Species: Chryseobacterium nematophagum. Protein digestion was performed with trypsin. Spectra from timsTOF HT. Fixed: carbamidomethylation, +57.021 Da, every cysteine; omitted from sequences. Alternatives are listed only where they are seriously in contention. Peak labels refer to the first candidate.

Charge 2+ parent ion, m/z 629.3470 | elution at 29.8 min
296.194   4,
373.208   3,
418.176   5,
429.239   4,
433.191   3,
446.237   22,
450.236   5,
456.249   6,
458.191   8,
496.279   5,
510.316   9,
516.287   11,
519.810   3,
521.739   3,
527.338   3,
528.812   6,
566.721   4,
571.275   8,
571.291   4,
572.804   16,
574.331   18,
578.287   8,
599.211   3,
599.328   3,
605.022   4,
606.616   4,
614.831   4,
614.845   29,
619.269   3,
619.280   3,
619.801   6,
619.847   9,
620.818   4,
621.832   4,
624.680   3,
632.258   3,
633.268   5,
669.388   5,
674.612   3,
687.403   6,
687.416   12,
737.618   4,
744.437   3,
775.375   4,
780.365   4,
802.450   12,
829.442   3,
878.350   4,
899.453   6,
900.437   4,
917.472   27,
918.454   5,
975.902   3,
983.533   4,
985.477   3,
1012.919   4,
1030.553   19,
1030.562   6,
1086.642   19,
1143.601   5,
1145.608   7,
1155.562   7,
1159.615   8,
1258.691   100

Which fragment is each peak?
917.47 y8 | 446.24 y4 | 1030.55 y9 | 574.33 y5 | 572.80 y10++ | 802.45 y7 | 687.42 y6 | 458.19 int(NIDD) | 571.28 b5 | 456.25 b4 | 899.45 y8-H2O | 450.24 y8-H2O++ | 900.44 y8-NH3

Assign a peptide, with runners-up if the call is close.
LNIDDIKPSSR (prob. 99%)

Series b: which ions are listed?
b4 and b5.

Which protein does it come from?
Probable ATP-binding protein YbiT (D1631_01175, A0A3M7LGC0), residues 292 to 302.

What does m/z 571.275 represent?
The m/z 571.275 peak is b5, meaning the first 5 residues (LNIDD), charge 1+.